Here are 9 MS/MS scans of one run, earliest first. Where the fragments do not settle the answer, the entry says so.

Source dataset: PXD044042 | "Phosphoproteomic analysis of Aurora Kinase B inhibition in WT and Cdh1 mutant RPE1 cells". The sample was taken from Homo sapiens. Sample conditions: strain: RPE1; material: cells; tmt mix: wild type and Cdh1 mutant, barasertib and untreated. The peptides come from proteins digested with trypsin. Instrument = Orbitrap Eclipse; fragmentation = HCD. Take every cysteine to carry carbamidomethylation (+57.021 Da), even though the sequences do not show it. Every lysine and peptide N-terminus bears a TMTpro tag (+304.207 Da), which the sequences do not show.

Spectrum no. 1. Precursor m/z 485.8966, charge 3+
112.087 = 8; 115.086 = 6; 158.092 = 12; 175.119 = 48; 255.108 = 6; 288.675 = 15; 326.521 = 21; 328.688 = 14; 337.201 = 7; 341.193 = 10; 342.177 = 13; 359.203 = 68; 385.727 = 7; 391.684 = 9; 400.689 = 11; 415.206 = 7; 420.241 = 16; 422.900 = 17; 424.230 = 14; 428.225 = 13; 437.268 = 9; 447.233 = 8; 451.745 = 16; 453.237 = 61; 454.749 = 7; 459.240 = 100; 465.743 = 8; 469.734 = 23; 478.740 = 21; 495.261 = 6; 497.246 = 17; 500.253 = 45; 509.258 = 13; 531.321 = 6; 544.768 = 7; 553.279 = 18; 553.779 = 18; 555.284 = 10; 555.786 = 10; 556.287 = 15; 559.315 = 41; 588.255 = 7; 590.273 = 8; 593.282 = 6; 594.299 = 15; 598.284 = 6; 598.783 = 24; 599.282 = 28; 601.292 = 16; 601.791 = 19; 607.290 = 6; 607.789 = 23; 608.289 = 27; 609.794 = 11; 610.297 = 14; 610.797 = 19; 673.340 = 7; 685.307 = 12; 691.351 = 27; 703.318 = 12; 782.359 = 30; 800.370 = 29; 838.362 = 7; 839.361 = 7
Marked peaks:
y1: 175.119
y3: 359.203
b1: 420.241
b2^2: 288.675
b3^2: 337.201
b4^2: 385.727
b5^2: 465.743
y1-17: 158.092
y3-18: 341.193
y3-17: 342.177
y4-98: 428.225
y5-98: 588.255
y6-98: 685.307
y7-98: 782.359
y7-98^2: 391.684
y8-98^2: 469.734
b2-17: 559.315
b3-17^2: 328.688
b6-98^2: 500.253
precursor-98^3: 453.237
imm R-17: 112.087
Peptide call: DRPPCS[Phospho]PSR, confident, 99%
Modified residues: phosphorylation on S6 | Precursor mass error: +1.2 ppm | Explained intensity: 41% | Bonds covered: 7 of 8 | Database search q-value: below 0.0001

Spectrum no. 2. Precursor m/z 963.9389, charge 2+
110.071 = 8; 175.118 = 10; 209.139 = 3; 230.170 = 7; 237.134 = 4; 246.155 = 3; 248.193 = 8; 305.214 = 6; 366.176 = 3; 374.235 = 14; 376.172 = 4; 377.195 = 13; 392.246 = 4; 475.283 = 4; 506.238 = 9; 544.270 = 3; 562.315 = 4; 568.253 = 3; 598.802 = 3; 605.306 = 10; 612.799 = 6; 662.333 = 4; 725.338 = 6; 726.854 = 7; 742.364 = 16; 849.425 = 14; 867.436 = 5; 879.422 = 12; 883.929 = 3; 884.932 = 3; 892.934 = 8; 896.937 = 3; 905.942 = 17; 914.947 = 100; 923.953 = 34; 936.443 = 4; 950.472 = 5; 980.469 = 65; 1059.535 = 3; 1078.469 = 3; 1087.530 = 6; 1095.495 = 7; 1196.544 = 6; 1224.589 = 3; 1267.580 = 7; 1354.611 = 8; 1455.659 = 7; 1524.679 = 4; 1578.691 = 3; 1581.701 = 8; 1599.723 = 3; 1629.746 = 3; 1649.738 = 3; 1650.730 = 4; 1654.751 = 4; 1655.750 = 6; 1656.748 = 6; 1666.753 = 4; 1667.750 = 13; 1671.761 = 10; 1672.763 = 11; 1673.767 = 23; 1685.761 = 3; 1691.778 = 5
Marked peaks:
y1: 175.118
y2: 246.155
y3: 377.195
y4: 506.238
y5: 605.306
y6: 742.364
y7: 879.422
y8: 980.469
y9: 1095.495
y10: 1196.544
y11: 1267.580
y12: 1354.611
y13: 1455.659
y6-17: 725.338
y9-17: 1078.469
b2-98: 475.283
b3-98: 562.315
b6-98: 849.425
b7-98: 950.472
b8-98: 1087.530
b8-98^2: 544.270
b9-98: 1224.589
b9-98^2: 612.799
b10-98^2: 662.333
b11-98^2: 726.854
precursor-98^2: 914.947
internal HV-28: 209.139
internal HV: 237.134
internal HVE: 366.176
internal THH: 376.172
imm H: 110.071
whole tag: 305.214
Peptide call: S[Phospho]TSATDTHHVEMAR, fairly confident, 90%; else ST[Phospho]SATDTHHVEMAR, doubtful, 5%
The site of the modification is ambiguous.
Modified residues: phosphorylation on S1 | Precursor mass error: +0.3 ppm | Explained intensity: 61% | Bonds covered: 13 of 13 | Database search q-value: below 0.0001

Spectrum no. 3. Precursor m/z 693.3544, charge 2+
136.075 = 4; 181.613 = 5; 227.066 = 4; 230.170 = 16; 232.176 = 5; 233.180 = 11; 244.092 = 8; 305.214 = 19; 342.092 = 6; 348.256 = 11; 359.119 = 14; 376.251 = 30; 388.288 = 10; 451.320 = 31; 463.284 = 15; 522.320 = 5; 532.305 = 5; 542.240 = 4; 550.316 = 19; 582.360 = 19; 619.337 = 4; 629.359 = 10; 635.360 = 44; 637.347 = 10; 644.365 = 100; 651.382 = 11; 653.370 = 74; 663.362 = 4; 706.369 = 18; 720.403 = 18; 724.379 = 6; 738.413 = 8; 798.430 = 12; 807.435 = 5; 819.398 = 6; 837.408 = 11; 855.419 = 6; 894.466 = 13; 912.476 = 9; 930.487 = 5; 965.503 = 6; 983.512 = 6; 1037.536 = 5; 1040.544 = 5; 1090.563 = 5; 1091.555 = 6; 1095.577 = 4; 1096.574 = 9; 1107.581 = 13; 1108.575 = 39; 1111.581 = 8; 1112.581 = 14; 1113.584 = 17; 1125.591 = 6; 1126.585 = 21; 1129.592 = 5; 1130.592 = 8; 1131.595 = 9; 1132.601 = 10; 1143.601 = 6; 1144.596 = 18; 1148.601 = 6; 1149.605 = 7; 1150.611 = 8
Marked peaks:
y1: 451.320
y2: 582.360
b1: 376.251
b2: 463.284
b3: 550.316
b4: 637.347
y3-98: 651.382
y4-98: 738.413
y6-98: 912.476
b3-18: 532.305
b4-18: 619.337
b5-98: 706.369
b6-98: 837.408
a1: 348.256
a3: 522.320
precursor-98^2: 644.365
whole tag: 305.214
Peptide call: ASSSS[Phospho]MK, confident, 98%
Modified residues: phosphorylation on S5 | Precursor mass error: +1.7 ppm | Explained intensity: 38% | Bonds covered: 6 of 6

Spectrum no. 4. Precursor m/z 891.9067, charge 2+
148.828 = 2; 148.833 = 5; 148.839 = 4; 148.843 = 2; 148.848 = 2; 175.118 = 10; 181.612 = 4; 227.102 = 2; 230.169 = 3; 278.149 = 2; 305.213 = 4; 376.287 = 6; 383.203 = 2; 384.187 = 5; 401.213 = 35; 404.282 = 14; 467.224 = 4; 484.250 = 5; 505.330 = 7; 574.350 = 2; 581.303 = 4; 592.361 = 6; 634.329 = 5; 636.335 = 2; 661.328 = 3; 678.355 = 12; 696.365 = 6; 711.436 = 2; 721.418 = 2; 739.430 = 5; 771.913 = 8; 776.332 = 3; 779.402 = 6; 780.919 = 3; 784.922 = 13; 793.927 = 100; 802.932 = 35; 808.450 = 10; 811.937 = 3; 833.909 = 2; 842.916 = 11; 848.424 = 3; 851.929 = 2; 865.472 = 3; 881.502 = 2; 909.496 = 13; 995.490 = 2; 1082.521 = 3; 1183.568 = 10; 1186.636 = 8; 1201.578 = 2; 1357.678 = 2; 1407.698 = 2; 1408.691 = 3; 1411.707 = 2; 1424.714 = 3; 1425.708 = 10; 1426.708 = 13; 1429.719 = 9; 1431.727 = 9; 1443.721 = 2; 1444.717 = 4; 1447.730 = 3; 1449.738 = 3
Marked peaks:
y1: 175.118
y3: 401.213
y6: 776.332
b1: 404.282
b2: 505.330
b3: 592.361
b4: 739.430
b8: 1201.578
y3-18: 383.203
y3-17: 384.187
y4-98: 484.250
y5-98: 581.303
y6-98: 678.355
y7-98: 779.402
b3-18: 574.350
b4-18: 721.418
b5-98: 808.450
b6-98: 909.496
b8-18: 1183.568
a1: 376.287
a4: 711.436
precursor-98^2: 842.916
whole tag: 305.213
Peptide call: VTSFS[Phospho]TPPT[Phospho]PER, fairly confident, 95%
Modified residues: phosphorylation on S5 and phosphorylation on T9 | Precursor mass error: +1.4 ppm | Explained intensity: 37% | Bonds covered: 8 of 11

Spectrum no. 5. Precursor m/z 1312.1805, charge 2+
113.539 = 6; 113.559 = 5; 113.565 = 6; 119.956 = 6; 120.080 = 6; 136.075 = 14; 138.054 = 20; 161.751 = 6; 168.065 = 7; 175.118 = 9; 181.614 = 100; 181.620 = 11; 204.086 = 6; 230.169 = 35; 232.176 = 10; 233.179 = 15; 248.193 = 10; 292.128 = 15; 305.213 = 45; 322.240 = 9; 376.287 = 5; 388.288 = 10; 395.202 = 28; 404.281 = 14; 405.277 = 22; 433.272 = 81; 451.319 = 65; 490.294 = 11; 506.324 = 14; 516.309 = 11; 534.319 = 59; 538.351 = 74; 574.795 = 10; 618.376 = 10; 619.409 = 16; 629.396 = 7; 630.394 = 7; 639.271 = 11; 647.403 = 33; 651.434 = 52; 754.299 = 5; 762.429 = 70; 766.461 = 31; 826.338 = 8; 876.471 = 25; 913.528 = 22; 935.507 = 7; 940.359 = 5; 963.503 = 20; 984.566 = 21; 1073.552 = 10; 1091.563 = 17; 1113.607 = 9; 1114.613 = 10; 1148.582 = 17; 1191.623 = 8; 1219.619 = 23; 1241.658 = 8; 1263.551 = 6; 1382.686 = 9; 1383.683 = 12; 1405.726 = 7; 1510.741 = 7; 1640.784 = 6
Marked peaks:
y1: 451.319
y2: 538.351
y3: 651.434
y4: 766.461
y5: 913.528
y6: 984.566
y7: 1113.607
y8: 1241.658
b1: 433.272
b2: 534.319
b3: 647.403
b4: 762.429
b5: 876.471
b6: 963.503
b7: 1091.563
b8: 1148.582
b9: 1219.619
b10: 1382.686
b11: 1510.741
b2-18: 516.309
b3-18: 629.396
b7-18: 1073.552
a1: 405.277
a2: 506.324
a3: 619.409
a6: 935.507
a9: 1191.623
internal YQ: 292.128
imm F: 120.080
imm Y: 136.075
whole tag: 305.213
y7 iso1: 1114.613
b10 iso1: 1383.683
Peptide call: QTIDNSQGAYQEAFDISK, confident, 99%
Modified residues: only the fixed ones | Precursor mass error: +1.6 ppm | Explained intensity: 67% | Bonds covered: 17 of 17 | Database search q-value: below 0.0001

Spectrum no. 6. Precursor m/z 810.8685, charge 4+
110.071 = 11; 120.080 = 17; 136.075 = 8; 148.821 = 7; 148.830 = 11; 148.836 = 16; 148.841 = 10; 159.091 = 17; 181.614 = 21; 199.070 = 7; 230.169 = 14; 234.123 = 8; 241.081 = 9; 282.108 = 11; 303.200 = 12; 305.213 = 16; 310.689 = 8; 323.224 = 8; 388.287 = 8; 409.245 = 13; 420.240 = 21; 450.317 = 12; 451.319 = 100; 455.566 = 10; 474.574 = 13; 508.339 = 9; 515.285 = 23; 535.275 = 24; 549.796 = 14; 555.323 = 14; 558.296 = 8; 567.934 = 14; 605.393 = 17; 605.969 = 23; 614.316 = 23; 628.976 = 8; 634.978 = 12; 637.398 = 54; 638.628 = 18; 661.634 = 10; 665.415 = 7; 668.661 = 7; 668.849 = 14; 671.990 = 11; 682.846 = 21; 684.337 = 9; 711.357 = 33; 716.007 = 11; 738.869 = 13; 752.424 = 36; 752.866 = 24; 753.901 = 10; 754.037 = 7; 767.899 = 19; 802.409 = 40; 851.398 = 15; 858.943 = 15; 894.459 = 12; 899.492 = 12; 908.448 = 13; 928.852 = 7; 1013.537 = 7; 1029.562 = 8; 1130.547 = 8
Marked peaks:
y1: 451.319
y2: 637.398
y3: 752.424
y4: 899.492
y5: 1013.537
b1: 420.240
b4^2: 409.245
b6: 1029.562
b6^2: 515.285
y2-17^2: 310.689
b7-98^2: 549.796
b8-98^2: 614.316
b9-98^2: 682.846
b10-98^2: 711.357
b11-98^2: 767.899
b12-98^2: 851.398
imm H: 110.071
imm F: 120.080
imm W: 159.091
whole tag: 305.213
Peptide call: DIQRPDS[Phospho]EHGLS[Phospho]PDSENFDWK, confident, 98%
Modified residues: phosphorylation on S7 and phosphorylation on S12 | Precursor mass error: -0.3 ppm | Explained intensity: 46% | Bonds covered: 8 of 20 | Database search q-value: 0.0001

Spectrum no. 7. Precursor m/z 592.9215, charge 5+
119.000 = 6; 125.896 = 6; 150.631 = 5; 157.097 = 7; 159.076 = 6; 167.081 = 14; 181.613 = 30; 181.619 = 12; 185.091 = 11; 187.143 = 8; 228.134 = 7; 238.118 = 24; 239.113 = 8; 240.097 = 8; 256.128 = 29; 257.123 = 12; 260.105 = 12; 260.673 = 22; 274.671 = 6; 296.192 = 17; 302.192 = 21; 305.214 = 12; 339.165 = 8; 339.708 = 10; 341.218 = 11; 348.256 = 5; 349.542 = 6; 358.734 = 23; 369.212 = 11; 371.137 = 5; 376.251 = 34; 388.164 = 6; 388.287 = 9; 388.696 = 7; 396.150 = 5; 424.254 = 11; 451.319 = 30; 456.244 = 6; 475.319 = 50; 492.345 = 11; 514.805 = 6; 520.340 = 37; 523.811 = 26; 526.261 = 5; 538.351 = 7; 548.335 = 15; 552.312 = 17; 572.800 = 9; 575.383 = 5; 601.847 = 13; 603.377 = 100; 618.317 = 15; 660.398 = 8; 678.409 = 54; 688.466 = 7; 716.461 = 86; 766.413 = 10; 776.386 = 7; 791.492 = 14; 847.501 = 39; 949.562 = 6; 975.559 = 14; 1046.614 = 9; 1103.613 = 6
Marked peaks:
y1: 451.319
y2: 618.317
y4: 776.386
y4^2: 388.696
y8^2: 572.800
b1: 376.251
b2: 475.319
b3: 603.377
b4: 716.461
b5: 847.501
b6: 975.559
b7: 1103.613
y2-98: 520.340
y2-98^2: 260.673
y3-98^2: 296.192
y4-98: 678.409
y4-98^2: 339.708
y5-98: 791.492
y7-98: 949.562
y8-98: 1046.614
y8-98^2: 523.811
a1: 348.256
a3: 575.383
a4: 688.466
internal PS-28: 157.097
internal AS: 159.076
internal PS-18: 167.081
internal PS: 185.091
internal VQ: 228.134
internal PSA-18: 238.118
internal PSA: 256.128
internal QQ: 257.123
internal MQ: 260.105
internal VQL: 341.218
internal LPSA: 369.212
internal MQQ: 388.164
internal PSALS: 456.244
whole tag: 305.214
Peptide call: AVQLMQQVASNGATLPSALSAS[Phospho]K, confident, 99%
Modified residues: phosphorylation on S22 | Precursor mass error: +0.4 ppm | Explained intensity: 74% | Bonds covered: 11 of 22 | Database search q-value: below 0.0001

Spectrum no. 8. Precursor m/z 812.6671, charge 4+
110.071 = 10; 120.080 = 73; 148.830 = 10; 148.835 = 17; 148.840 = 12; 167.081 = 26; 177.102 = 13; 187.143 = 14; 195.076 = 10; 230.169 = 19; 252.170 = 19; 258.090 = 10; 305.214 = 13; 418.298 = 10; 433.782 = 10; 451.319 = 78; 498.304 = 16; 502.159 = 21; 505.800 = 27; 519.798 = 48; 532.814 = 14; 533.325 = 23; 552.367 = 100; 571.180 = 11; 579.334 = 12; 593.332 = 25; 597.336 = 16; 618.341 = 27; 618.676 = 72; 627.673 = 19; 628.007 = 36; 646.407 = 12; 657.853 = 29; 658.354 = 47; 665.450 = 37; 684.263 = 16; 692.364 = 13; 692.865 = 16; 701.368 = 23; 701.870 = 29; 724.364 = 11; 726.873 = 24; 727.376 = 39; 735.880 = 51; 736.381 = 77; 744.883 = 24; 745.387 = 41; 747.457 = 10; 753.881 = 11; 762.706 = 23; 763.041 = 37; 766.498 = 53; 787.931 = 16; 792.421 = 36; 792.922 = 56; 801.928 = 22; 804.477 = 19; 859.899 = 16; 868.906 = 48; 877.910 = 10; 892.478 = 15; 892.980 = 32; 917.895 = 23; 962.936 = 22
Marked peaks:
y1: 451.319
y2: 552.367
y3: 665.450
y4: 766.498
y10^2: 727.376
b1: 418.298
b2: 533.325
b3: 646.407
b4: 747.457
b5: 804.477
b7^2: 519.798
b8^2: 593.332
b9^2: 657.853
b10^2: 701.368
b10-18^2: 692.364
b11-98^2: 735.880
b12-98^2: 792.421
b14-98^2: 892.478
internal PC: 258.090
internal PCED: 502.159
imm H: 110.071
imm F: 120.080
whole tag: 305.214
b9^2 iso1: 658.354
b10-18^2 iso1: 692.865
b10^2 iso1: 701.870
b11-98^2 iso1: 736.381
b12-98^2 iso1: 792.922
Peptide call: LDLTGPHFESS[Phospho]ILSPCEDVTLTK, tentative, 45%; else LDLTGPHFES[Phospho]SILSPCEDVTLTK, tentative, 45%
The site of the modification is ambiguous.

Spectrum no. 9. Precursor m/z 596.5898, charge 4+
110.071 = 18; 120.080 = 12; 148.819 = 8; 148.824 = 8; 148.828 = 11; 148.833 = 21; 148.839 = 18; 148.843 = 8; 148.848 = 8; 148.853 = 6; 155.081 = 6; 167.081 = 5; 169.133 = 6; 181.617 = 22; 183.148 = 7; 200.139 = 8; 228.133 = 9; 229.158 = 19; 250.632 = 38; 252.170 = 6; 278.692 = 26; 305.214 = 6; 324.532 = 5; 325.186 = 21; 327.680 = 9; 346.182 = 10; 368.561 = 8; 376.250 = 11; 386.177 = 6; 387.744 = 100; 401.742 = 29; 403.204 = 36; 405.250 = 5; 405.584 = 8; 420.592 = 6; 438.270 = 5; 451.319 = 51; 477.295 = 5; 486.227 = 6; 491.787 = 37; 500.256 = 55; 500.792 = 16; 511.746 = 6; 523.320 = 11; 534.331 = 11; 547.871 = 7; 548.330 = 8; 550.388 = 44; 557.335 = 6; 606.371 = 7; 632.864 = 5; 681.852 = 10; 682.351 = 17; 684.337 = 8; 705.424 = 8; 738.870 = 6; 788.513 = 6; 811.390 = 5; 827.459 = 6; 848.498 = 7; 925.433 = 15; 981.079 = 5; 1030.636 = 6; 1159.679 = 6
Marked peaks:
y1: 451.319
y2: 550.388
b1: 486.227
b3: 682.351
b4: 811.390
b5: 925.433
b5-98: 827.459
whole tag: 305.214
Peptide call: T[Phospho]PVENPLNIMLNIVK, fairly confident, 90%
Modified residues: phosphorylation on T1 | Precursor mass error: +2.4 ppm | Explained intensity: 16% | Bonds covered: 6 of 14 | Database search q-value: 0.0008